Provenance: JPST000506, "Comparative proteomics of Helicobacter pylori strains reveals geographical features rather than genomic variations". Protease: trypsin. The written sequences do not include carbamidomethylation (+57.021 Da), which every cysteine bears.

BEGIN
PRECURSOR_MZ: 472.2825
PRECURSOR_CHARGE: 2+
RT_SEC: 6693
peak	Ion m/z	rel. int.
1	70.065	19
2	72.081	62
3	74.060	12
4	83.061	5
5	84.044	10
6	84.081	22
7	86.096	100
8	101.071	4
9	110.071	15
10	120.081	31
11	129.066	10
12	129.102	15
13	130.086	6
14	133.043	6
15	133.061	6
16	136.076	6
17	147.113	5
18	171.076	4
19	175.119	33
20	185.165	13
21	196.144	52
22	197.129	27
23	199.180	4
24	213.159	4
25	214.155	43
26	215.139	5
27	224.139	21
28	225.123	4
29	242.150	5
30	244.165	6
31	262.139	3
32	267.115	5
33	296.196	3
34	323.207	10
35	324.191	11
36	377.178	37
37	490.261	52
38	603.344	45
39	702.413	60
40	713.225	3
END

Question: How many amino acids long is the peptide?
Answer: Number of residues: 8.

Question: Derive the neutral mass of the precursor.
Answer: The expression (m/z − 1.00728) × 2 evaluates to 942.550 Da.

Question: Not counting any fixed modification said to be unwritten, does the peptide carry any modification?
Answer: None to report.

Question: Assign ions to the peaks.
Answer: 72.081 (immonium V); 84.044 (immonium Q-NH3); 86.096 (immonium L/I); 101.071 (a1); 175.119 (y1); 185.165 (int IV-CO); 213.159 (int IV); 214.155 (a2); 224.139 (b2-H2O); 225.123 (b2-NH3); 242.150 (b2); 323.207 (b3-H2O); 324.191 (b3-NH3); 377.178 (y3); 490.261 (y4); 603.344 (y5); 702.413 (y6)

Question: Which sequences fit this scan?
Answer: QIVLISDR, 99%

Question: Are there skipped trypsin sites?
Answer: None were missed.

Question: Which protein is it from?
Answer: Chromosomal replication initiator protein DnaA (dnaA, O26057, Helicobacter pylori), residues 239 to 246.